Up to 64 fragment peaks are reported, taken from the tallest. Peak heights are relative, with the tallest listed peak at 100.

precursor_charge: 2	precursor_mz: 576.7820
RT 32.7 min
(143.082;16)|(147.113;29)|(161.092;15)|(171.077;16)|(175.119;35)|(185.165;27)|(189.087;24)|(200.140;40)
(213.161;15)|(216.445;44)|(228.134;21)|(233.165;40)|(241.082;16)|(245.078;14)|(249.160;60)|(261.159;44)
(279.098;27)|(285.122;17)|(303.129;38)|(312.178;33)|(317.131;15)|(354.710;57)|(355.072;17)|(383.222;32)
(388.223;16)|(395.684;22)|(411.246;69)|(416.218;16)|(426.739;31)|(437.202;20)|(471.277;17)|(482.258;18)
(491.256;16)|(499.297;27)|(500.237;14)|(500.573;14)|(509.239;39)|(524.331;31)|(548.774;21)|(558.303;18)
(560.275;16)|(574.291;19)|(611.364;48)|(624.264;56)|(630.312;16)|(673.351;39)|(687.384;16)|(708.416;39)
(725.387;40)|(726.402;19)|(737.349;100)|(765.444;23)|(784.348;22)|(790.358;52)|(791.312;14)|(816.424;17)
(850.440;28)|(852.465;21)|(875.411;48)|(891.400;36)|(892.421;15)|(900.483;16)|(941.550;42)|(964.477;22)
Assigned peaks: 147.113 y1 | 261.159 y2 | 509.239 y4 | 624.264 y5 | 737.349 y6 | 850.440 y7 | 964.477 y8 | 189.087 b2 | 303.129 b3 | 416.218 b4 | 892.421 b8 | 673.351 y6-64 | 900.483 y8-64 | 171.077 b2-18 | 285.122 b3-18 | 161.092 a2
Assignment: STNILDTM[Oxidation]NK (0.99)
Molecular formula: C46H81N13O19S; Precursor mass error: +0.2 ppm; Matched intensity: 28%; Protein: WD repeat and HMG-box DNA-binding protein 1 (WDHD1, E1B7F5); Position in protein: 932-941; Taxon: Bos taurus; Precursor neutral mass: 1151.549 Da; Order not fixed by the main ion series: S1-T2, T7-M8

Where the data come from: The sample under study is from Bos taurus. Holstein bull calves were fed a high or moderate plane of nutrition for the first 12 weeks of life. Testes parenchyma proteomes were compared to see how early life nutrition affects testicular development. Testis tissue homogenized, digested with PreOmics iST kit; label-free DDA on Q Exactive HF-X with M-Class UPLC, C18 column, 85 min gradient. Sample conditions: material: testes parenchyma. The peptides come from proteins digested with trypsin. Ions fragmented via HCD.